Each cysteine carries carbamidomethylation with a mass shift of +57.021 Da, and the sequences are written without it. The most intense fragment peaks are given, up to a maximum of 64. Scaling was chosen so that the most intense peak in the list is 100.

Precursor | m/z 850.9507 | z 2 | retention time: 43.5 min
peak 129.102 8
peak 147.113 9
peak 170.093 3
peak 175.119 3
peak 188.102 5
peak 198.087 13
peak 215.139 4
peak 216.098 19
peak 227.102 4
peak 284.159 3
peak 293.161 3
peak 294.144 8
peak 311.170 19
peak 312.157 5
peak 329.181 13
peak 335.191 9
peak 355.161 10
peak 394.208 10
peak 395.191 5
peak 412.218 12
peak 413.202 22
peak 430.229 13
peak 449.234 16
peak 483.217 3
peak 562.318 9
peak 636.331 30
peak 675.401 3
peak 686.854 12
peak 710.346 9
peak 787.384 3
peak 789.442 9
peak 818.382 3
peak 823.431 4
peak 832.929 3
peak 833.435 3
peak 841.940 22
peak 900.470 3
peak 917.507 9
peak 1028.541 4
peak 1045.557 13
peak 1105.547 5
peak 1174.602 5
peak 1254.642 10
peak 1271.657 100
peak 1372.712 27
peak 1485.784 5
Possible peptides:
  QSITPEQQNLINSTK (confidence 0.90)
Theoretical neutral mass: 1699.8741 Da
Bonds covered: 12 of 14
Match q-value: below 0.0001
From protein: HMG box domain-containing protein (100114857, A0A7M7G3S8)
Residues: 115-129
Species: Nasonia vitripennis
Measured neutral mass: 1699.887 Da
Peak annotations:
y1 +K: 147.11
y3 +ST: 335.19
y4 +N: 449.23
y5 +I: 562.32
y6 +L: 675.40
y7 +N: 789.44
y8 +Q: 917.51
y9 +Q: 1045.56
y10 +E: 1174.60
y11 +P: 1271.66
y11(2+): 636.33
y12 +T: 1372.71
y12(2+): 686.85
y13 +I: 1485.78
b2 +QS: 216.10
b3 +I: 329.18
b4 +T: 430.23
y1-H2O: 129.10
y8-NH3: 900.47
y9-NH3: 1028.54
b2-H2O: 198.09
b3-H2O: 311.17
b3-NH3: 312.16
b4-H2O: 412.22
b4-NH3: 413.20
a2: 188.10
parent-H2O(2+): 841.94
int. IT: 215.14
int. PE: 227.10
int. PEQ: 355.16
int. PEQQ: 483.22
int. PEQQNL: 710.35

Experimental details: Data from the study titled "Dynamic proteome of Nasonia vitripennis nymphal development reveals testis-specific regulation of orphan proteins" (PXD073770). Material from Nasonia vitripennis was analysed. Digest: trypsin. The measurements were made on Q Exactive HF.